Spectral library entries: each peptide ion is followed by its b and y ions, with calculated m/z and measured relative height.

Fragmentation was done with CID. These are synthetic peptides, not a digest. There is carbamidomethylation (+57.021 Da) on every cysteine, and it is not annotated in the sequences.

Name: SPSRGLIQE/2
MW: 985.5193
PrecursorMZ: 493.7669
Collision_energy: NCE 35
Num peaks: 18
148.06 5 y1
185.09 2 b2
243.13 1 b5++
276.12 26 y2
299.67 2 b6++
356.21 11 b7++
389.20 16 y3
401.72 8 y7++
420.24 68 b8++
428.23 8 b4
450.25 11 y8++
485.25 40 b5
559.31 3 y5
598.33 30 b6
711.41 100 b7
715.41 2 y6
802.44 6 y7
839.47 33 b8

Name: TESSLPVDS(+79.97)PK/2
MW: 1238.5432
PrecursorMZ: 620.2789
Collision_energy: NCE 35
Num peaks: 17
231.10 29 b2
244.17 2 y2
313.13 1 y5++
318.13 8 b3
405.16 6 b4
411.16 4 y3
418.20 3 y7++
505.23 8 y9++
518.25 30 b5
526.19 14 y4
569.76 4 y10++
714.37 2 b7
722.31 100 y6
829.39 4 b8
835.40 16 y7
922.43 14 y8
1009.46 81 y9

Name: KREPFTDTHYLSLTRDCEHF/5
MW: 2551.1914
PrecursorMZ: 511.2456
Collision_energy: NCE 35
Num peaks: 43
166.09 7 y1
207.63 4 b3++
285.20 4 b2
303.15 4 y2
322.14 2 y7+++
329.69 5 b5++
359.83 2 y8+++
371.52 14 b9+++
380.21 4 b6++
414.25 28 b3
426.54 23 y10+++
432.19 4 y3
437.72 75 b7++
463.57 16 b11+++
480.89 11 y11+++
488.25 7 b8++
526.58 18 y12+++
530.28 4 b13+++
539.24 11 y8++
556.78 100 b9++
560.26 77 y13+++
563.96 4 b14+++
582.76 56 y9++
592.22 9 y4
598.60 19 y14+++
615.99 4 b15+++
632.28 72 y15+++
638.31 26 b10++
639.30 91 y10++
654.33 4 b16+++
658.37 5 b5
681.31 9 y16+++
707.25 5 y5
713.66 19 y17+++
720.83 79 y11++
750.69 5 b18+++
789.36 4 y12++
796.38 2 b19+++
839.89 4 y13++
863.35 2 y6
874.44 5 b7
947.92 4 y15++
975.49 2 b8

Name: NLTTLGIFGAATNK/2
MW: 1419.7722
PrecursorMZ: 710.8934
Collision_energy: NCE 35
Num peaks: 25
228.13 8 b2
261.16 5 y2
329.18 6 b3
362.20 20 y3
430.23 4 b4
433.24 22 y4
496.28 2 y10++
504.28 15 y5
543.31 20 b5
561.30 51 y6
597.33 17 y12++
600.34 8 b6
653.87 7 y13++
821.45 23 y8
860.49 24 b8
878.47 100 y9
917.51 9 b9
988.55 17 b10
991.56 22 y10
1059.58 20 b11
1092.60 32 y11
1160.63 7 b12
1193.65 32 y12
1274.67 6 b13
1306.74 1 y13

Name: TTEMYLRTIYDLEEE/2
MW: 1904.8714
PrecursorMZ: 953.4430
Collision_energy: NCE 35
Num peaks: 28
277.10 2 y2
406.15 8 y3
463.19 1 b4
519.23 10 y4
626.25 3 b5
634.26 18 y5
694.33 11 b11++
722.35 1 y11++
739.33 3 b6
750.87 8 b12++
797.32 54 y6
815.40 25 b13++
852.40 6 y13++
879.92 47 b14++
895.43 22 b7
902.92 2 y14++
910.40 6 y7
996.48 14 b8
1011.45 9 y8
1109.57 100 b9
1167.55 15 y9
1272.63 82 b10
1280.64 11 y10
1387.66 34 b11
1443.70 5 y11
1500.74 54 b12
1574.74 2 y12
1629.78 42 b13

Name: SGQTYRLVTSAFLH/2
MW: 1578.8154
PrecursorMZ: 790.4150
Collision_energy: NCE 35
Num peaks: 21
269.16 7 y2
416.23 6 y3
487.27 5 y4
547.29 1 b10++
574.30 19 y5
582.80 4 b11++
654.36 2 y11++
656.34 6 b12++
675.35 13 y6
693.33 5 b6
712.88 2 b13++
774.41 3 y7
806.42 3 b7
887.50 3 y8
905.48 22 b8
1006.53 11 b9
1043.60 2 y9
1093.56 8 b10
1164.60 25 b11
1311.67 35 b12
1424.75 100 b13

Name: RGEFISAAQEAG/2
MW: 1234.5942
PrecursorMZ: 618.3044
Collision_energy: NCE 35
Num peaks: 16
276.12 2 y3
404.18 3 y4
416.72 4 b8++
475.21 3 y5
480.75 5 b9++
490.24 2 b4
545.27 62 b10++
580.79 100 b11++
603.32 12 b5
633.28 5 y7
690.36 3 b6
746.37 1 y8
761.39 8 b7
832.43 12 b8
960.49 11 b9
1089.53 5 b10

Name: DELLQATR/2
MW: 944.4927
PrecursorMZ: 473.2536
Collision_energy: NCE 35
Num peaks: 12
175.12 11 y1
245.08 57 b2
276.17 22 y2
347.20 37 y3
351.22 13 y6++
358.16 100 b3
415.74 5 y7++
588.35 85 y5
599.30 15 b5
670.34 14 b6
701.43 66 y6
771.39 9 b7

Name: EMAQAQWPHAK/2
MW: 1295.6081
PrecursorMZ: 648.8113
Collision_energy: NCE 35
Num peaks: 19
218.15 10 y2
261.09 5 b2
332.13 10 b3
355.21 10 y3
452.26 100 y4
460.19 30 b4
483.25 10 y8++
518.77 50 y9++
531.22 10 b5
575.76 10 b10++
584.29 25 y10++
638.34 55 y5
766.40 30 y6
837.44 50 y7
845.36 30 b7
965.50 15 y8
1036.53 15 y9
1079.47 10 b9
1150.51 15 b10

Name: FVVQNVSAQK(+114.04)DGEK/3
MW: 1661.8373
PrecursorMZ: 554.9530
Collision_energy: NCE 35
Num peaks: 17
247.14 8 b2
333.18 1 y3
346.21 1 b3
445.22 2 y7++
448.20 1 y4
474.27 5 b4
488.74 3 y8++
538.27 1 y9++
588.31 1 b5
595.29 5 y10++
659.32 7 y11++
690.34 2 y5
708.86 100 y12++
758.39 5 y13++
818.40 1 y6
889.44 1 y7
976.47 3 y8